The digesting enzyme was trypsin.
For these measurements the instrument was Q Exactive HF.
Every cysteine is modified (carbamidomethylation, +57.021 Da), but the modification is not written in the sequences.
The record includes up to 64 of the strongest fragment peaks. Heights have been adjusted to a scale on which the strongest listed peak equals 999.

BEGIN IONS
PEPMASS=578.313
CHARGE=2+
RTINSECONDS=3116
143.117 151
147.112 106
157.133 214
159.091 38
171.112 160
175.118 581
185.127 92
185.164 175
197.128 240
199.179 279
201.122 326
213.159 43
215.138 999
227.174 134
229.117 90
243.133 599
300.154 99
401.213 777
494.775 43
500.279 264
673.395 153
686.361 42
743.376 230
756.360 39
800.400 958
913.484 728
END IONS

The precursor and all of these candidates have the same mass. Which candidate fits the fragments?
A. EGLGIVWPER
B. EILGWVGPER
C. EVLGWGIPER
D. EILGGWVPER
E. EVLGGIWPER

Answer: D
Matching b and y ions: 4 for A, 6 for B, 3 for C, 8 for D and 3 for E.

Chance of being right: 0.99
Fragment ions:
  215.138 a2
  800.400 y7
  401.213 y3
  913.484 y8
  243.133 b2
  175.118 y1
  199.179 int(IL-CO)
  500.279 y4
  197.128 int(VP)
  743.376 y6
  171.112 int(LG)
  143.117 int(LG-CO)
  227.174 int(IL)
  686.361 y5
  159.091 imm(W)